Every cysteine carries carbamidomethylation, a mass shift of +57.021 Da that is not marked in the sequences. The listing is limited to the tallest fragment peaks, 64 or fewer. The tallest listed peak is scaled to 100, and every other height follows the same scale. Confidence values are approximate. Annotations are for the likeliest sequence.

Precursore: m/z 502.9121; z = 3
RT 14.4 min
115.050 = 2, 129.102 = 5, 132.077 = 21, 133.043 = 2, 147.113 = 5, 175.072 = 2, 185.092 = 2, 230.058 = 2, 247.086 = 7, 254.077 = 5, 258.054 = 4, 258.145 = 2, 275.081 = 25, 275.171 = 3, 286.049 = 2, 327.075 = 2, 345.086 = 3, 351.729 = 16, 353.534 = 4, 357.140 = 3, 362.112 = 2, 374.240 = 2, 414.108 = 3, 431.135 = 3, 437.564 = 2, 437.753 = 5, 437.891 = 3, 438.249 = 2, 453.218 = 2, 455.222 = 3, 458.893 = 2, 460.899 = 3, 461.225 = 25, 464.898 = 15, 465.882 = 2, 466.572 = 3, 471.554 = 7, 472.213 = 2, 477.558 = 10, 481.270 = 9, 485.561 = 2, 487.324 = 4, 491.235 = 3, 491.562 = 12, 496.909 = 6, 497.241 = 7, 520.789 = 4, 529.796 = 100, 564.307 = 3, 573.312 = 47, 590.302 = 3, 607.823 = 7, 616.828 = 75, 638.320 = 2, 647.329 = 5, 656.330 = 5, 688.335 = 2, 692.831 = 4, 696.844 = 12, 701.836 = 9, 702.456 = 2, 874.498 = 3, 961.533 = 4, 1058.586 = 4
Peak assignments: y10^2 at 529.796, y12^2 at 616.828, y11^2 at 573.312, b2 at 275.081, y6^2 at 351.729, y13^3 at 464.898, y13^2 at 696.844, y9^2 at 481.270, y12-H2O^2 at 607.823, a2 at 247.086, prec-NH3^3 at 497.241, prec-H2O^3 at 496.909, y8^2 at 437.753, y1 at 147.113, y1-H2O at 129.102, y10 at 1058.586, y9 at 961.533, y10-H2O^2 at 520.789, y4 at 487.324, b2-NH3 at 258.054, y2 at 275.171, y8 at 874.498, y11-H2O^2 at 564.307, int. PSGD at 357.140, b3-NH3 at 345.086, b4-H2O at 431.135, y6 at 702.456, y3 at 374.240, Imm-C(cam) at 133.043, int. SP at 185.092, b3 at 362.112, int. SS at 175.072, y2-NH3 at 258.145, y13-NH3^2 at 688.335
First choice: NCSSPSGDSKLVQK (prob. 99%)
PTMs: only the fixed ones; Intensity explained: 73%; Bonds covered: 11 of 13; Observed mass: 1505.714 Da; Order not fixed by the main ion series: G7-D8, S9-K10

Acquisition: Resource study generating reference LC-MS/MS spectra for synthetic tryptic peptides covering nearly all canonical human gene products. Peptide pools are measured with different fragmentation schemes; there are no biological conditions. Sample conditions: run type: standard. Spectra were acquired by HCD fragmentation. These are synthetic peptides, not a digest.